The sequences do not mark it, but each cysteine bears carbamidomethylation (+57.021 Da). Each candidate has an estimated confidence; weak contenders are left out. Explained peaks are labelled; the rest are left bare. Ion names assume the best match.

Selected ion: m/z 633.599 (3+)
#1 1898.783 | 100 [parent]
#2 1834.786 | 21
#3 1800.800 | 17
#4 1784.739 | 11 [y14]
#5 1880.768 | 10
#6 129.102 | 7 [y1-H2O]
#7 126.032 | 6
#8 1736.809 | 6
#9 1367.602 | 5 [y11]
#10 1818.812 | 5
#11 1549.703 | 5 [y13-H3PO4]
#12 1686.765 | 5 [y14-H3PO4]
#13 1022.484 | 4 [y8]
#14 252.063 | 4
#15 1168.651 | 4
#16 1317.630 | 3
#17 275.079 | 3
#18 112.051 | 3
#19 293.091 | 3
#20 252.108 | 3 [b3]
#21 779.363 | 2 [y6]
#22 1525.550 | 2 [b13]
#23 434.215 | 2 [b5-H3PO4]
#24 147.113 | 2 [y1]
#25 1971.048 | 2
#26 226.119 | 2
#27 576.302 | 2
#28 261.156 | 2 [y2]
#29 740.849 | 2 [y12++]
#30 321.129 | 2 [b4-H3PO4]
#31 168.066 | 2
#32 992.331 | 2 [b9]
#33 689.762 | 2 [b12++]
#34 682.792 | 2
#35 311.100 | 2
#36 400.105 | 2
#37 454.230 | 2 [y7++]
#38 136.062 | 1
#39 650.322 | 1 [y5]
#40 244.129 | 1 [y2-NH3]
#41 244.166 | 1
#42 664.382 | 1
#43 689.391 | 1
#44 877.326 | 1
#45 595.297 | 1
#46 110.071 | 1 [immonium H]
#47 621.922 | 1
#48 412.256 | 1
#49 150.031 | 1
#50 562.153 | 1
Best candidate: GGHS(+79.97)LSEEDKEEM(+15.99)LNK
Confidence in the match: secure
Cleavages seen: 12 of 15 | From protein: Uncharacterized protein (A0A913YL53) | Protein's organism: Exaiptasia diaphana | Order not fixed by the main ion series: S6-E8

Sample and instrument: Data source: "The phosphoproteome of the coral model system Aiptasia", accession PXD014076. Sample from Exaiptasia diaphana. Conditions of this sample: material: whole anemones; extract: TiO2 phosphopeptide enrichment after high pH fractionation. Protein digestion was performed with trypsin. Fragments with a clear isotope pattern were recalculated as singly charged ions.